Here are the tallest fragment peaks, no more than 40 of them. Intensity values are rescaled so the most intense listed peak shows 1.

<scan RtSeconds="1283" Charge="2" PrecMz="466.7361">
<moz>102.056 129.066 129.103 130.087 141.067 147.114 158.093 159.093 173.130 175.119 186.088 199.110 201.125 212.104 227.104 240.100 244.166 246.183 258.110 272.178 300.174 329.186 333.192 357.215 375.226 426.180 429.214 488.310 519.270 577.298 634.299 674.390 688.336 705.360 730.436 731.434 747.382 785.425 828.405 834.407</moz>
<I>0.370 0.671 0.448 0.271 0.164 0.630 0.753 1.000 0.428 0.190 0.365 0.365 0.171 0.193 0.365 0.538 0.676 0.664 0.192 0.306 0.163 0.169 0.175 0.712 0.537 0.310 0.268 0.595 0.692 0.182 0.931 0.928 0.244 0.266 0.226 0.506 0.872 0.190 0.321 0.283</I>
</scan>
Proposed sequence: NALDWASR
Probability: 99%
Modified residues: none | Elemental formula: C40H61N13O13 | Monoisotopic mass: 931.4512 Da | Mass error: +6.9 ppm | Intensity explained: 29% | Backbone bonds with an ion: 5 of 7 | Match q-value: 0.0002 | Source protein: NAD(P)H:quinone oxidoreductase (DEACI_0812, A0A8S0W9Q2) | Location: 91-98 | Organism: Acididesulfobacillus acetoxydans
Peak identities: 159.093: immonium W, 634.299: y5, 747.382: y6, 158.093: a2, 519.270: y4, 186.088: b2, 175.119: y1, 333.192: y3

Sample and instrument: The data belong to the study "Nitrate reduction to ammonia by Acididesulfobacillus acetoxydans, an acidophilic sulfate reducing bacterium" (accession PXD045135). Derived from Acididesulfobacillus acetoxydans. Conditions of this sample: strain: DSM 29876; material: cells; medium: anoxic basal medium with glycerol and yeast extract; time: mid-exponential phase; treatment: sulfate as electron acceptor (20 mM sulfate). The protease used was trypsin. Run on Orbitrap Exploris 480, fragmented with HCD.